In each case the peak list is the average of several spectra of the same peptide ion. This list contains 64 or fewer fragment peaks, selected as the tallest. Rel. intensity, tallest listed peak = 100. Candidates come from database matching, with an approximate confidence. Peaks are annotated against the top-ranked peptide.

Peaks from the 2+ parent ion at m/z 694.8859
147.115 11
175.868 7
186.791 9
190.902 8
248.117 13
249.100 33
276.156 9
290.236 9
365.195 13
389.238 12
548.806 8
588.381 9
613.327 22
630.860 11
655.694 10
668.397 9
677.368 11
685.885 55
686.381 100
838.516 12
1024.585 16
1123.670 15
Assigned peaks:
147.12 → y1
276.16 → y2
389.24 → y3
588.38 → y5
838.52 → y7
1024.59 → y9
1123.67 → y10
630.86 → y11++
365.20 → b3
248.12 → b2-H2O
249.10 → b2-NH3
548.81 → b10-NH3++
613.33 → b11-NH3++
685.89 → parent-H2O++
686.38 → parent-NH3++
Sequence: QHVADHLAKLEK - confident
Modifications: none | Formula: C61H101N19O18 | Calculated monoisotopic mass: 1387.7572 Da | Bonds covered: 8 of 11 | Order taken from the database: A4-D5, H6-L7, A8-K9

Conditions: Derived from Escherichia coli. Which fragmentation method? HCD.